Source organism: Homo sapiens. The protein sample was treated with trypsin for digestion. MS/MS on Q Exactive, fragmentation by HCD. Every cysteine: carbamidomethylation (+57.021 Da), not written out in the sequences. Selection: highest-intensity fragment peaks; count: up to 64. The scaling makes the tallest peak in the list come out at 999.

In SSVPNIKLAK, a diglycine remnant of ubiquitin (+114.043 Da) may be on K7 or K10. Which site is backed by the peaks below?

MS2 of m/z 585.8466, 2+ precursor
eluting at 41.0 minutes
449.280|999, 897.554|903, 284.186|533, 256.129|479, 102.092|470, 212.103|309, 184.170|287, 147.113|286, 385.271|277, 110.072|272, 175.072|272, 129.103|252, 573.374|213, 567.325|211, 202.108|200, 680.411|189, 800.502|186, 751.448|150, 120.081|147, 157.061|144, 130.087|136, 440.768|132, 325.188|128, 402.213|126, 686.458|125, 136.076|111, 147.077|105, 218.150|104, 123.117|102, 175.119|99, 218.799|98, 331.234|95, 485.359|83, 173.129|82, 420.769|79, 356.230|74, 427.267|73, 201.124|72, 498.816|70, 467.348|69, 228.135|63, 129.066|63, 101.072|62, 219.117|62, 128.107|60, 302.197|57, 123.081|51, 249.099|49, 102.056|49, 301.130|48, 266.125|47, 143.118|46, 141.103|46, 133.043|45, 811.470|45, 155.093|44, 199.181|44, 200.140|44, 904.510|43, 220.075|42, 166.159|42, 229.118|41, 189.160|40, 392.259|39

The residue carrying it is K7: SSVPNIK[+114.0429]LAK. With the modification on K7 there is a fit to y1 at 147.113, y2 at 218.150 and y3 at 331.234; with it on K10 there is not.

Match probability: 0.99
Fragment annotation:
y1-H2O: 129.103
y1-NH3: 130.087
a2: 147.077
y1: 147.113
b2-H2O: 157.061
b2: 175.072
y2-H2O: 200.140
y2-NH3: 201.124
int PN: 212.103
y2: 218.150
int NI: 228.135
b3-H2O: 256.129
int PNI: 325.188
y3: 331.234
int IK[+114.0429]: 356.230
int K[+114.0429]LA: 427.267
y7-NH3 2+: 440.768
y7 2+: 449.280
y8 2+: 498.816
int PNIK[+114.0429]: 567.325
y4: 573.374
int PNIK[+114.0429]L: 680.411
y5: 686.458
int PNIK[+114.0429]LA: 751.448
y6: 800.502
y7: 897.554